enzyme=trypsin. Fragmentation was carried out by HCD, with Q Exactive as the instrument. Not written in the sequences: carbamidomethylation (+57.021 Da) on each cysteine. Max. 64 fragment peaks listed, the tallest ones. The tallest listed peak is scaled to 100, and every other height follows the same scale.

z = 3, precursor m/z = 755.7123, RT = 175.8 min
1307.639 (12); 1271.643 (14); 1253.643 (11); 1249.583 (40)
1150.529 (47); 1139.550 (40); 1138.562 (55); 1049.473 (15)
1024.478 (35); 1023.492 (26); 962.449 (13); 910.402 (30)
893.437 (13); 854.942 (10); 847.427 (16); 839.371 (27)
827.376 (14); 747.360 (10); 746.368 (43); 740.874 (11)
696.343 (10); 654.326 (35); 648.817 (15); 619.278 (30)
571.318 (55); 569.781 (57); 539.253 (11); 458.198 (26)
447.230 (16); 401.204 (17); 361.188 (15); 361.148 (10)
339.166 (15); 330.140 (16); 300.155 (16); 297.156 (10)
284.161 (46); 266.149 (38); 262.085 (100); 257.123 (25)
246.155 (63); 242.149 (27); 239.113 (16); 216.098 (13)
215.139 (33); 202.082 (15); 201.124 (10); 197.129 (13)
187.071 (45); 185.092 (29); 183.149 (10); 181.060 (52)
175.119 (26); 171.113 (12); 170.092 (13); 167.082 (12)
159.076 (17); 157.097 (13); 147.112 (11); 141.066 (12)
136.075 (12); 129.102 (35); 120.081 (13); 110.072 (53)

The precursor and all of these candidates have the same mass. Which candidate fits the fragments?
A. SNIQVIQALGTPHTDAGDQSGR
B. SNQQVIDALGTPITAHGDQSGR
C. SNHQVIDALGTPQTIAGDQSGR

Candidate B.

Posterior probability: 99%
Fragment annotation: imm(H) (110.072); y1 (175.119); b2 (202.082); internal ALG (242.149); internal IDA (300.155); b3 (330.140); y4 (447.230); b4 (458.198); b5-H2O (539.253); y11 2+ (569.781); y6 (619.278); y13 2+ (648.817); y15 2+ (740.874); y8 (827.376); y17 2+ (854.942); y9-H2O (910.402); y10-H2O (1023.492); y10-NH3 (1024.478); y11 (1138.562)
Likely interfering peptide: NM[Oxidation]VTSDFEPLDAR, charge 2, m/z 755.85; its peaks: y2 (246.155); b2 (262.085); y5 (571.318); y7 (847.427); y8 (962.449); y10 (1150.529)